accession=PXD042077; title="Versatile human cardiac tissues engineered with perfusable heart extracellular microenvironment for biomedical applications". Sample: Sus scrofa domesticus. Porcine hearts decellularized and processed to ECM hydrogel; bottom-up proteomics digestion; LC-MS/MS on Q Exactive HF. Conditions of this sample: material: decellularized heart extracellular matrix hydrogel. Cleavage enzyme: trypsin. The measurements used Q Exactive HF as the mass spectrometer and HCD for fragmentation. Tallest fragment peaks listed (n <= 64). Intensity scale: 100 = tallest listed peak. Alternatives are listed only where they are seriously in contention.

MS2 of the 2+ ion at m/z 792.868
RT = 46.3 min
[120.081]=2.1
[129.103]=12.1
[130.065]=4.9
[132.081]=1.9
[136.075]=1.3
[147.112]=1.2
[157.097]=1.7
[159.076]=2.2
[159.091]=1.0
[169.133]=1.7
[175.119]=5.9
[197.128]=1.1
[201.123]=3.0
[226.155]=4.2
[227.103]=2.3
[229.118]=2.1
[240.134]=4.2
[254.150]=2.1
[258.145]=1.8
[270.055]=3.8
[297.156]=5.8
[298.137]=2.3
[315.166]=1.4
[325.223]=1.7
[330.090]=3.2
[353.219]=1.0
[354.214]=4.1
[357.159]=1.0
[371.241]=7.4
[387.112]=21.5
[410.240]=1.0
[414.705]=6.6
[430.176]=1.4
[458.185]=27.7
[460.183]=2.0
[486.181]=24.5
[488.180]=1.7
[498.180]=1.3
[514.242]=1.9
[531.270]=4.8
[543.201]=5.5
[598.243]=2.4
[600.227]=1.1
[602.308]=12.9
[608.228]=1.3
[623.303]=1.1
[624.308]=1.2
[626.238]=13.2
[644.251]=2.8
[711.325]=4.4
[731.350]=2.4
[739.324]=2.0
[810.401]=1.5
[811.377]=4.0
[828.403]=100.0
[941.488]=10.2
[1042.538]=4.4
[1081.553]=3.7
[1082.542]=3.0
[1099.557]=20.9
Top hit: C(pyrocam)WGVGTIPEAC(cam)PVR, moderate, 75%
Observed mass: 1583.721 Da
Ions assigned: y1 at 175.119, y3 at 371.241, y4 at 531.270, y5 at 602.308, y6 at 731.350, y7 at 828.403, y7(2+) at 414.705, y8 at 941.488, y9 at 1042.538, y10 at 1099.557, b2 at 330.090, b3 at 387.112, b4 at 486.181, b5 at 543.201, b6 at 644.251, y3-NH3 at 354.214, y4-NH3 at 514.242, y7-NH3 at 811.377, y10-H2O at 1081.553, b6-H2O at 626.238, b7-H2O at 739.324, a4 at 458.185, internal GV-CO at 129.103, internal GV at 157.097, internal GT at 159.076, internal PV-CO at 169.133, internal PV at 197.128, internal PE at 227.103, internal VGT-H2O at 240.134, internal VGT at 258.145, internal GVGT at 315.166, internal C(cam)PV at 357.159, imm. W at 159.091